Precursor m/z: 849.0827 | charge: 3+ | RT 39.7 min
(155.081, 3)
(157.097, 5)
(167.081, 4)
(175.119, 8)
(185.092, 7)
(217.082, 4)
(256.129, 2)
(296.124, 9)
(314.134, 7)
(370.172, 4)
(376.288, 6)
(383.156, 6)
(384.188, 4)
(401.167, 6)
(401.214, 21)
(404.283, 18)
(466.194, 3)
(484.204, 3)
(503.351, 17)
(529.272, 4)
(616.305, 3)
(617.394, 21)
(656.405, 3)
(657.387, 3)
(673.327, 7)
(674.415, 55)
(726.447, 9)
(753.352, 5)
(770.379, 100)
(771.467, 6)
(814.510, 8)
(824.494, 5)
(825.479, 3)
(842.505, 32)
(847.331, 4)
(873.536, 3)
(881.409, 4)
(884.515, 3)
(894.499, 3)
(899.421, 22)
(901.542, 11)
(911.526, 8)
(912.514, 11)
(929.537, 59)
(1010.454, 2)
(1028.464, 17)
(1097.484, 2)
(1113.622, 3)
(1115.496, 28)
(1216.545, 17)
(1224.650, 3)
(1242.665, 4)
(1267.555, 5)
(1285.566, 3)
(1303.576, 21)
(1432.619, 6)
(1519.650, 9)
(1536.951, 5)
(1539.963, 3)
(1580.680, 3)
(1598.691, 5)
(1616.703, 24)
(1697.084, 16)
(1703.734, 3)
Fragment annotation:
  155.081 internal-GP
  157.097 internal-SP-CO
  167.081 internal-SP-H2O
  175.119 y1+
  185.092 internal-SP
  217.082 internal-SE
  256.129 internal-PAS
  296.124 internal-PSE-H2O
  314.134 internal-PSE
  370.172 internal-PGSQ
  376.288 a1+
  384.188 y3-NH3+
  401.167 internal-SPSE
  401.214 y3+
  404.283 b1+
  503.351 b2+
  529.272 y4+
  616.305 y5+
  617.394 b3+
  656.405 b4-H2O+
  657.387 b4-NH3+
  673.327 y6+
  674.415 b4+
  753.352 y7-NH3+
  770.379 y7+
  771.467 b5+
  814.510 a6+
  824.494 b6-H2O+
  825.479 b6-NH3+
  842.505 b6+
  881.409 y8-H2O+
  899.421 y8+
  901.542 a7+
  911.526 b7-H2O+
  912.514 b7-NH3+
  929.537 b7+
  1010.454 y9-H2O+
  1028.464 y9+
  1097.484 y10-H2O+
  1113.622 b9+
  1115.496 y10+
  1216.545 y11+
  1224.650 b10-H2O+
  1242.665 b10+
  1285.566 y12-H2O+
  1303.576 y12+
  1432.619 y13+
  1519.650 y14+
  1598.691 y15-H2O+
  1616.703 y15+
  1703.734 y16+
Interpretation: [+304.2071]-VVNGPASPSESTSEEPGSQPER 99%
Chemical formula: C99[13C]7H170N28[15N]2O42
Theoretical neutral mass: 2544.2264 Da
Matched intensity: 91%
Cleavages seen: 20 of 21
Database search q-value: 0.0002
Residues whose order the peaks leave open: P20-E21

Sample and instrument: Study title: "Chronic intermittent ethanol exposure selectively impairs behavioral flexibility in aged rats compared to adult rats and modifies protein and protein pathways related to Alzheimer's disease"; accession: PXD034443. Species: Rattus norvegicus. Digest: trypsin. Note that the instrument was Q Exactive HF.